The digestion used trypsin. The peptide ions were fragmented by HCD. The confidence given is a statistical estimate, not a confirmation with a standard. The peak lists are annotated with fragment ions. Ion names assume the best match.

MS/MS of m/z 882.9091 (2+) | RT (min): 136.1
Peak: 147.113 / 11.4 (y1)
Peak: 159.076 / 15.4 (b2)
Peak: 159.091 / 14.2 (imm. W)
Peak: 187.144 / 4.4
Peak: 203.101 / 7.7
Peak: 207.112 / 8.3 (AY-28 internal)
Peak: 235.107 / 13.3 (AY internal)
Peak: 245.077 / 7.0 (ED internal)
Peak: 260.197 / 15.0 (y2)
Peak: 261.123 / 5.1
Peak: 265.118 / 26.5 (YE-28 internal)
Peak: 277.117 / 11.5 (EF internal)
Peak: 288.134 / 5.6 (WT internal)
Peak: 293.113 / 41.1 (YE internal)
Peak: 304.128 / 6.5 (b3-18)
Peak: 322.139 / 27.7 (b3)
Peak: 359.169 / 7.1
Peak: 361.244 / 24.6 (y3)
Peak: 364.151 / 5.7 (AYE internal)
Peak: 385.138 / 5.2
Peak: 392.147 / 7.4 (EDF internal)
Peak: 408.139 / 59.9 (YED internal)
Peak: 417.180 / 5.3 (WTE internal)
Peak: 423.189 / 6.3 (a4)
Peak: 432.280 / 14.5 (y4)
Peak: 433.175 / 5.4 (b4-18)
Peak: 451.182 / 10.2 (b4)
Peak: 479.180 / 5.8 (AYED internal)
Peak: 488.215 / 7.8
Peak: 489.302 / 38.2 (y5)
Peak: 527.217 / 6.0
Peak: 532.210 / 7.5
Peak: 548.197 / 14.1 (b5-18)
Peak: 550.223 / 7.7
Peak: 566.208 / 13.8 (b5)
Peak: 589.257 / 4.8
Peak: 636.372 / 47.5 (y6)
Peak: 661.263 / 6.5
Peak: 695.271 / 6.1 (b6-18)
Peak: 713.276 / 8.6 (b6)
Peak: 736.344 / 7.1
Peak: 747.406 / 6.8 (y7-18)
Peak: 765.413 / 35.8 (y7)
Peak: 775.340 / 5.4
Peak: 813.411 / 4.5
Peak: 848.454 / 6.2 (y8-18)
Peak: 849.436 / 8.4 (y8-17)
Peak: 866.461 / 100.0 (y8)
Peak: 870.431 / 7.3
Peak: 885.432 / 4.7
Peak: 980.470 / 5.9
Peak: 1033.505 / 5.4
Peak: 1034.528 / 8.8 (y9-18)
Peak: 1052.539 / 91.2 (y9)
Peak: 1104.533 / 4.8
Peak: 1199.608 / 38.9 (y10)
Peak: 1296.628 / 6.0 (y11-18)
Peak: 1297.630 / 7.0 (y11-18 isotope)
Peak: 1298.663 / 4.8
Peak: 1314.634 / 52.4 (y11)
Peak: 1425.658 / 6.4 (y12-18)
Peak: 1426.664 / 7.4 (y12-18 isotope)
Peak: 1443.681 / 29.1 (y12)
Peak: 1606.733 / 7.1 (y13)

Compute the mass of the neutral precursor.
Neutral mass: 1763.804 Da; formula: (m/z − 1.00728) × 2.

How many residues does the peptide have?
Number of residues: 15.

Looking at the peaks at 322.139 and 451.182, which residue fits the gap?
The gap equals 129.043 and corresponds to glutamate (E), which has a residue mass of 129.043.

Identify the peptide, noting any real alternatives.
SAYEDFWTEFGATLK
Conf.: 0.99
Next best: none

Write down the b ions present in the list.
b2, b3, b4, b5 and b6.

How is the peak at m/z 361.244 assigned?
Peak m/z 361.244 -> y3: the last 3 residues (TLK), charge 1+.